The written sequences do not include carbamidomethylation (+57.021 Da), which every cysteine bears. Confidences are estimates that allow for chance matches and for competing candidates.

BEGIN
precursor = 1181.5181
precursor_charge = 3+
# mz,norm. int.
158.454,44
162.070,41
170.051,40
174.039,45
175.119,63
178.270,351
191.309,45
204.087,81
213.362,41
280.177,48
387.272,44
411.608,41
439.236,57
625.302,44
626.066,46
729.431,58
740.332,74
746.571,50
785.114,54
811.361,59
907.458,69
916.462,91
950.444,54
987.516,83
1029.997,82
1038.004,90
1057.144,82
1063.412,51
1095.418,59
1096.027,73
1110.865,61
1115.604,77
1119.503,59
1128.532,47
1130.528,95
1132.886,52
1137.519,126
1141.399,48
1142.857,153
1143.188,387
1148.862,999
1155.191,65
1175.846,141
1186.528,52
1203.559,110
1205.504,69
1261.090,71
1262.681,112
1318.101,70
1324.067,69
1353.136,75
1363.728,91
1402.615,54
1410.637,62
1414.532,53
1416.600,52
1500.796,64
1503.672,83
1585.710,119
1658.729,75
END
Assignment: KFYGEDANNFS[Phospho]DQDETTHTFKEENVELVR
Reliability: medium
Close rivals: KFYGEDANNFSDQDET[Phospho]THTFKEENVELVR - very low; KFYGEDANNFSDQDETT[Phospho]HTFKEENVELVR - very low
The peaks do not settle the modification site.
Neutral mass: 3541.532 Da
Peak assignments (best match):
m/z 175.119: y1
m/z 387.272: y3
m/z 439.236: b3
m/z 625.302: b5
m/z 729.431: y6
m/z 740.332: b6
m/z 811.361: b7
m/z 907.458: y15-H2O++
m/z 916.462: y15++
m/z 987.516: y8
m/z 1038.004: y17++
m/z 1115.604: y9
m/z 1148.862: p-H3PO4+++
m/z 1175.846: p-NH3+++
m/z 1186.528: b10
m/z 1203.559: y20-H3PO4++
m/z 1205.504: b20-H2O++
m/z 1262.681: y10
m/z 1353.136: y23-H3PO4++
m/z 1363.728: y11
m/z 1410.637: y24-H3PO4++
m/z 1500.796: y12
m/z 1503.672: y26-H3PO4++
m/z 1658.729: y28-H3PO4++

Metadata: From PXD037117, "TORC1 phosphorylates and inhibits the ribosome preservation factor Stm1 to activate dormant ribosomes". Organisms in this study: Saccharomyces cerevisiae and Homo sapiens. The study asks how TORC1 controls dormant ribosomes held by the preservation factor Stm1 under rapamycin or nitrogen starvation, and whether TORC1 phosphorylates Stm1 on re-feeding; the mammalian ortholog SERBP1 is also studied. Recorded for this sample: extract: phosphopeptides (Fe(III)-IMAC enrichment). Measured on Orbitrap Fusion Lumos.